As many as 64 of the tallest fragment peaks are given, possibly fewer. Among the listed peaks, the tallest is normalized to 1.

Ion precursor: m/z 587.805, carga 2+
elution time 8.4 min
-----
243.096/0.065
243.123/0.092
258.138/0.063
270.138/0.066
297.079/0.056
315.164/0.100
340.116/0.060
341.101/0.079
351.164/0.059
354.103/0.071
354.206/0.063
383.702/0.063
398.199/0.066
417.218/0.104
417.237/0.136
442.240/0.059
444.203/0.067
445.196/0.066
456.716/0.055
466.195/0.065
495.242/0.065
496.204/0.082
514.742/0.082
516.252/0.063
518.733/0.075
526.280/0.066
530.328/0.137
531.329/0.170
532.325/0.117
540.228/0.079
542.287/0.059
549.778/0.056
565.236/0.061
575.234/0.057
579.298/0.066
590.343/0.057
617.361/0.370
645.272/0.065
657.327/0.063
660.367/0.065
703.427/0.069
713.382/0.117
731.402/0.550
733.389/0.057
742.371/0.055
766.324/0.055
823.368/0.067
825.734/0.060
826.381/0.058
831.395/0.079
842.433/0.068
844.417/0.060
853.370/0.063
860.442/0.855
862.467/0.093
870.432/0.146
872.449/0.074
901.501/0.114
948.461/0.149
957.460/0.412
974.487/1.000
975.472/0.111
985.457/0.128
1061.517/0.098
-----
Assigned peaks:
* 315.164 = b3
* 417.237 = y3
* 444.203 = b4
* 530.328 = y4
* 540.228 = b5-H2O
* 579.298 = precursor-NH3²⁺
* 617.361 = y5
* 645.272 = b6
* 713.382 = y6-H2O
* 731.402 = y6
* 842.433 = y7-H2O
* 860.442 = y7
* 957.460 = y8-NH3
* 974.487 = y8
Best candidate: SLNENSLELR [confident]
Chemical formula: C48H83N15O19
Intensity explained: 51%
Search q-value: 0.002
Taxon: Mus musculus
Precursor neutral mass: 1173.595 Da
Termini: one end was not made by the enzyme
Order taken from the database: S1-L2, E8-R10

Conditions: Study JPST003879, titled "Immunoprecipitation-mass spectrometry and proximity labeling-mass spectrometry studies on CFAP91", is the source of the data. Species of origin: Mus musculus. The sample: method: nanoLC-MS/MS, timsTOF Pro. Proteins were cut into peptides with trypsin.